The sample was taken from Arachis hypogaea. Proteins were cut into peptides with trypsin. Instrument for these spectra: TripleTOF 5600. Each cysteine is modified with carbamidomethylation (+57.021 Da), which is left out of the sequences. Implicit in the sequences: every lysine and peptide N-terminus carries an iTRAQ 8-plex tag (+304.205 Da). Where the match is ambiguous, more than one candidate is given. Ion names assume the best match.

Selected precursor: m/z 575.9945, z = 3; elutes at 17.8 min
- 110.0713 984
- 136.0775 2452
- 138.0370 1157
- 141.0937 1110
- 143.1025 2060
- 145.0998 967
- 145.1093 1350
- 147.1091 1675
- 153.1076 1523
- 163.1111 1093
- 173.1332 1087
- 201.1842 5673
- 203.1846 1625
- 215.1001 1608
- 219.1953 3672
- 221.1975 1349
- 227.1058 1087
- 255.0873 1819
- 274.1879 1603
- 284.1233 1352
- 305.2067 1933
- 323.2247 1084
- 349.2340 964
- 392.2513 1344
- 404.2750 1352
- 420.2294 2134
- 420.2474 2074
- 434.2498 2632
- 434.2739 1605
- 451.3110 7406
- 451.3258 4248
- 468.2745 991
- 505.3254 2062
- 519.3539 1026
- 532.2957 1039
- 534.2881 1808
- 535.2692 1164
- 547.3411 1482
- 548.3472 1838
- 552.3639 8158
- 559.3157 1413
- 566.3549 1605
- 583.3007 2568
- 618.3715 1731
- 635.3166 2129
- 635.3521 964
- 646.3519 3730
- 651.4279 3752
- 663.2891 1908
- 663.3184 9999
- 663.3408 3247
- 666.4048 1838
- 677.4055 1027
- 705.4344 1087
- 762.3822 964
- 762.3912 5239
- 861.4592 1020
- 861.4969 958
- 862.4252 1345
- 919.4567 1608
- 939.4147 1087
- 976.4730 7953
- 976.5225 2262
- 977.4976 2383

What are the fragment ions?
392.2513	a1
420.2474	b1
451.3110	y1
534.2881	b2
552.3639	y2
651.4279	y3
663.3184	b3
762.3912	b4
861.4592	b5
976.4730	b6

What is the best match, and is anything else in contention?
{"DNEVVDVVTK": "secure, 99%"}

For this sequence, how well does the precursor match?
m/z (calc) = 575.9996; error = -8.9 ppm.

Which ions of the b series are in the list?
b1, b2, b3, b4, b5 and b6.

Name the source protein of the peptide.
Inosine-5'-monophosphate dehydrogenase (Ahy_A02g006598, A0A445EAD2), residues 202 to 211; number of other genes with the same peptide: 2.